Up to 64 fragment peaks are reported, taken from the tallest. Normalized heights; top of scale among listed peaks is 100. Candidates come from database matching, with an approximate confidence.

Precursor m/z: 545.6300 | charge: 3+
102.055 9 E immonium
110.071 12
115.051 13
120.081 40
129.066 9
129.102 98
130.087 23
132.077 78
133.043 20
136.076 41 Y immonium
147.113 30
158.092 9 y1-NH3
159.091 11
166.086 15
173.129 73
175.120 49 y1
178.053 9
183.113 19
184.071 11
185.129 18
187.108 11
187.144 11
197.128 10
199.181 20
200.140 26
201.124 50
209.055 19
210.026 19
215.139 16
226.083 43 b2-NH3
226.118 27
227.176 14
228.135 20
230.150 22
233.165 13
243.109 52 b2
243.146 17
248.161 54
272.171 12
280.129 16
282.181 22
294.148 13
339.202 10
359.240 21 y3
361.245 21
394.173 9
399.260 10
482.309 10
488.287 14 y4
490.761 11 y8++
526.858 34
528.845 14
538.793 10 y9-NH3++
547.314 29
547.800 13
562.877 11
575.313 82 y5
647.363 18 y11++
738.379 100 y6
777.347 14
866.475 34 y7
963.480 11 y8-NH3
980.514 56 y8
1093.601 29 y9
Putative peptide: NQVSILNKYSEAIR
Estimated probability: 90%
Mods: none; Share of listed intensity explained: 36%

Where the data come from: Taxonomy: Homo sapiens. The sample: material: ejaculated spermatozoa. Proteins were digested with trypsin. How were the ions fragmented? By HCD.